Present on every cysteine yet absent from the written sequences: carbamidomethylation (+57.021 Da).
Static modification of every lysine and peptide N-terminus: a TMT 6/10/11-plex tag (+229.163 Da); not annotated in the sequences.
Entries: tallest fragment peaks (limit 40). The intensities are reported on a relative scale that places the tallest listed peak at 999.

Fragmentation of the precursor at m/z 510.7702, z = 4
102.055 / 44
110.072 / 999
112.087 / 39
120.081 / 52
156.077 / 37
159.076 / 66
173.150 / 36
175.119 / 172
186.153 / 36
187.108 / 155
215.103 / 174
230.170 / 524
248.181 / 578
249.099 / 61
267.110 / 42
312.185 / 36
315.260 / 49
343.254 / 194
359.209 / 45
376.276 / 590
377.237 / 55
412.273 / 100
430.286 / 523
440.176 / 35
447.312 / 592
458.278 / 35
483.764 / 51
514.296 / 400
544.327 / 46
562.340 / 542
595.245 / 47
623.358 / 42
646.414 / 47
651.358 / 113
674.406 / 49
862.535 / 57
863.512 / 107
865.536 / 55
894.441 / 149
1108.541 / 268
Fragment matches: y1 +K 376.28; y2 +A 447.31; y3 +D 562.34; b1 +F 377.24; b2 +H 514.30; b3 +H 651.36; b6 +EGG 894.44; b8 +VD 1108.54; y2-NH3 430.29; y3-H2O 544.33; a3 623.36; int. VD-CO 187.11; int. VD 215.10; int. HE-H2O 249.10; int. HE 267.11; imm(E) 102.06; imm(H) 110.07; imm(F) 120.08; whole tag 230.17
Sequences that fit:
* FHHEGGVDVGDVDAK [99%]
Modified residues: only the fixed ones
Molecular formula: C84[13C]8H140N22[15N]2O28
Precursor error: +1.9 ppm
Bond coverage: 8 of 14
From protein: ATP-citrate synthase (ACLY, P53396)
Residues: 134-148
Protein's organism: Homo sapiens
Neutral mass: 2039.052 Da
Termini: one end was not made by the enzyme
Order not fixed by the main ion series: E4-G6, V7-D8, V9-V12

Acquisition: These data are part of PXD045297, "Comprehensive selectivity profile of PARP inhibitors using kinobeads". The sample was prepared from Homo sapiens. Recorded for this sample: material: lysate mix of HEK293, K-562, HepG2 cells and placenta; method: kinobeads pull-down, TMT labelled. Proteolysis: trypsin.